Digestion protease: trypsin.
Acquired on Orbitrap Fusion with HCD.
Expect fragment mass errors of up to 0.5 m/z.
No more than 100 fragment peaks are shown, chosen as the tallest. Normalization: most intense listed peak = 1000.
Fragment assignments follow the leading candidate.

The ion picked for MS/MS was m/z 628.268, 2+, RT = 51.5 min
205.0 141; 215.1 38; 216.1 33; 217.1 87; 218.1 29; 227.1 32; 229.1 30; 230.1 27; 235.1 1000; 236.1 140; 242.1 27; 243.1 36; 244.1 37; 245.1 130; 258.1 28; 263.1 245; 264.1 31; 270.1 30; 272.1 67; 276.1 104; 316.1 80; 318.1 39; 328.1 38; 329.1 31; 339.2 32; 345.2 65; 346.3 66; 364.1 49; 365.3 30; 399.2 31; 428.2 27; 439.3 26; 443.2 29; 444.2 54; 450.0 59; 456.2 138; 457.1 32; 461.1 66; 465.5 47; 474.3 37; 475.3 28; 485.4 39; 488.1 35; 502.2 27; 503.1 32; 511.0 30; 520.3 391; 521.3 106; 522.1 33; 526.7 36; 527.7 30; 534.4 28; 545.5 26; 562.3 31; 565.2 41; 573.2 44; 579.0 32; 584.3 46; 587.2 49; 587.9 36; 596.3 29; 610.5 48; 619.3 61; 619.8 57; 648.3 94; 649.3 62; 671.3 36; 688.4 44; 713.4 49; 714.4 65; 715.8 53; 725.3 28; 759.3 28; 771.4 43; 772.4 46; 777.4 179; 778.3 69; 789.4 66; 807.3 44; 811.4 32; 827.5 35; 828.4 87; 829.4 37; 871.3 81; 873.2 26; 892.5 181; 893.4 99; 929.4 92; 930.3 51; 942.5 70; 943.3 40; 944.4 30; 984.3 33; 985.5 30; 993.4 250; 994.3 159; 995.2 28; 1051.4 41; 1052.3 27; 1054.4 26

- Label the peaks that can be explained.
  y1 +W = 205.0, y2 +A = 276.1, y4 +PM[Oxidation] = 520.3, y5 +K = 648.3, y6 +E = 777.4, y7 +D = 892.5, y8 +T = 993.4, b2 +DF = 263.1, b3 +T = 364.1, b9 = 1051.4, y2-H2O = 258.1, y4-H2O = 502.2, y6-H2O = 759.3, b2-H2O = 245.1, b4-H2O = 461.1, a2 = 235.1, y4 13C = 521.3, y6 13C = 778.3, y7 13C = 893.4, y8 13C = 994.3, b9 13C = 1052.3

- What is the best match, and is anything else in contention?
  DFTDEKPM[Oxidation]AW (very strong)

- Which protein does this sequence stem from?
  Endoplasmin homolog (HSP90-7, Q9STX5), residues 370 to 379; the same sequence is also encoded elsewhere (other genes: 3).